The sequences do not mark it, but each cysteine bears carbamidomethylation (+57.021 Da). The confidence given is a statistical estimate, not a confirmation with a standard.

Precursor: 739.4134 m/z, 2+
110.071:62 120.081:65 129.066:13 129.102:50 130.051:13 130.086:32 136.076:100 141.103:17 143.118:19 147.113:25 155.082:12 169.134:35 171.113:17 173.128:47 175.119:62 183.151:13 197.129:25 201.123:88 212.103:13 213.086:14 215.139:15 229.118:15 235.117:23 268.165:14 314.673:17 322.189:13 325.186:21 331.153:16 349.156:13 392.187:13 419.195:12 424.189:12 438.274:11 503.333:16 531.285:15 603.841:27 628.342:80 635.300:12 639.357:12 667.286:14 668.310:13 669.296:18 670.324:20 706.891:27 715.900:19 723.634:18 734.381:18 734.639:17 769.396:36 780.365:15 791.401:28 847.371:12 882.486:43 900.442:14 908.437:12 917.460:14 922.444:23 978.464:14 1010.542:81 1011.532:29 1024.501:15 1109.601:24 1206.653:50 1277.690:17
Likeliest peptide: SIAPVQLVNFAYR, probability 0.99
Precursor mass error: +2.3 ppm | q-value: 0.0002 | Measured neutral mass: 1476.812 Da | Residues the ladder does not order: S1-I2, N9-Y12
What each peak is: y1+ at 175.119, y5+ at 670.324, y6+ at 769.396, y7+ at 882.486, y8+ at 1010.542, y9+ at 1109.601, y10+ at 1206.653, y10++ at 603.841, y11+ at 1277.690, y11++ at 639.357, b2+ at 201.123, y3-NH3+ at 392.187, a2+ at 173.128, int. PV-CO at 169.134, int. PV at 197.129, int. APV at 268.165, int. PVQ at 325.186, F immonium at 120.081, Y immonium at 136.076
Looks chimeric with: DLYANTVLSGGTTMYPGIADR [z=3] - b2+ at 229.118, y5+ at 531.285, y6+ at 628.342, y7+ at 791.401, y8+ at 922.444

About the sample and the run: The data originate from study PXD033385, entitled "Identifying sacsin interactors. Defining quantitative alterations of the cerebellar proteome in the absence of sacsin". Species listed for the study: Homo sapiens and Mus musculus. Experimental condition: strain: C57BL/6; material: cerebellum; genotype: wild type; extract: whole tissue lysate (8 M urea); method: Orbitrap Exploris 480. Peptides were produced with trypsin as the protease. Precursor fragmentation: HCD.